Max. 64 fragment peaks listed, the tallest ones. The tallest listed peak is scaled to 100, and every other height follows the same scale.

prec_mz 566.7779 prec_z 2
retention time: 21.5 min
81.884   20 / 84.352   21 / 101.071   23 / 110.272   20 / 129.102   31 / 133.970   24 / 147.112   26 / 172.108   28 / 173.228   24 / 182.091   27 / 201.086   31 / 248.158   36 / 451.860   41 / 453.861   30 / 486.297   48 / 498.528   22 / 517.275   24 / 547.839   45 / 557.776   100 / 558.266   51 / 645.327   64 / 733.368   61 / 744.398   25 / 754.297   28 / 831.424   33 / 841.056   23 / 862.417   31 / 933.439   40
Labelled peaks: 147.11 is y1 +K, 248.16 is y2 +T, 733.37 is y6, 933.44 is y8 +AE, 129.10 is y1-H2O, 182.09 is b2-H2O, 754.30 is b7-H2O, 101.07 is a1, 172.11 is a2, 201.09 is int(AE)
Possible peptides:
1. QAAENEEITK, almost certain
Calculated mass: 1131.5408 Da
Mass error: +0.4 ppm
Share of listed intensity explained: 34%
Cleavages seen: 4 of 9
Protein: Small ribosomal subunit biogenesis GTPase RsgA (rsgA, A0ABM5LWA7)
Species: Bacillus atrophaeus
Stretches of unproven order: Q1-A2, A3-E4, N5-I8

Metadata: Taxonomy: Bacillus atrophaeus ATCC 9372. Sample conditions: strain: ATCC 9372; material: spores; extract: SDS-PAGE single band, trypsin digest. Enzyme: trypsin. Analysis was carried out on Q Exactive HF.